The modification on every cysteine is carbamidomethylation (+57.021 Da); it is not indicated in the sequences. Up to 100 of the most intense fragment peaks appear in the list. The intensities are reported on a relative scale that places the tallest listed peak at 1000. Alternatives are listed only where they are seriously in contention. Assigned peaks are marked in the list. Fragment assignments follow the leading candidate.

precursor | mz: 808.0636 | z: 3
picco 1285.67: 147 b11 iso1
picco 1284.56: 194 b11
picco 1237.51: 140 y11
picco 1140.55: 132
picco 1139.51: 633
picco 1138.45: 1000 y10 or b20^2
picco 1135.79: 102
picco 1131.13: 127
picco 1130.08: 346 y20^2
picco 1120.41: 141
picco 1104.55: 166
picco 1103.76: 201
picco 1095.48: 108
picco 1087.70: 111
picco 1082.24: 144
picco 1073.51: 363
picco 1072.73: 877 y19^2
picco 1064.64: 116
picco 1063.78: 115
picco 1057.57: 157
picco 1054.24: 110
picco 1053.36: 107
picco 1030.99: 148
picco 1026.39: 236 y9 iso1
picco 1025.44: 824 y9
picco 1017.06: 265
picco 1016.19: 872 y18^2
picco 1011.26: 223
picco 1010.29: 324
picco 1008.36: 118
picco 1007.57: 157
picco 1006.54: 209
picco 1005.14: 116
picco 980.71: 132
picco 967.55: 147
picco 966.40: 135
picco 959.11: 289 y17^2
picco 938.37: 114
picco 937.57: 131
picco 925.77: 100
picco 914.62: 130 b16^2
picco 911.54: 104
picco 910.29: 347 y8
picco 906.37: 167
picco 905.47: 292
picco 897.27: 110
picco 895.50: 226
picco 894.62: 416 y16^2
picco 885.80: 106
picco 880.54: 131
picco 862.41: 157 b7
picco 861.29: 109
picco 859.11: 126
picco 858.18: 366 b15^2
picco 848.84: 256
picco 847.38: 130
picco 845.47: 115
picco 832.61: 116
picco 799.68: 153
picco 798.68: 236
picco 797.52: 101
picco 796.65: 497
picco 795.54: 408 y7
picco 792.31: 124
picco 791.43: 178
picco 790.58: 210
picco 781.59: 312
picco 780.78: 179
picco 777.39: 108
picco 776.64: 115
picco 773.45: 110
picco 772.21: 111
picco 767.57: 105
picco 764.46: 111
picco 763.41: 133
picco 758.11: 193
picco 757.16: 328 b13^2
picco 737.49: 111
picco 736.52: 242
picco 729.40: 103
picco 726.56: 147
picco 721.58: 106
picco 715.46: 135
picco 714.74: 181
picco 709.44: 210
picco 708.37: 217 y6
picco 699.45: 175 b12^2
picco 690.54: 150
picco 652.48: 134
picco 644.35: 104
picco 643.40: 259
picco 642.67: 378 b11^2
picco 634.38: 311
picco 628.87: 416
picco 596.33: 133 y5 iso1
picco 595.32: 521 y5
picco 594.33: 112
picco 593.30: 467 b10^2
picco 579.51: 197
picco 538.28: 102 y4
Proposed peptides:
* YDINENISHVVLDDSIGDLYK [high]
Modified residues: none | Formula: C107H164N26O38 | Theoretical neutral mass: 2421.1700 Da | Matched intensity: 41% | Protein's organism: Magallana gigas | Neutral mass: 2421.169 Da | Order not fixed by the main ion series: N6-I7, S8-V10, D18-K21

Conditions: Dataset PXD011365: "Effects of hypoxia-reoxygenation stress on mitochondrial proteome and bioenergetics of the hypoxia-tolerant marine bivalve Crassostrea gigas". Species sampled: Magallana gigas. Experimental condition: material: gill mitochondria; extract: phosphoprotein-enriched mitochondrial proteins. The sample was digested using trypsin. Expect fragment mass errors of up to 0.5 m/z.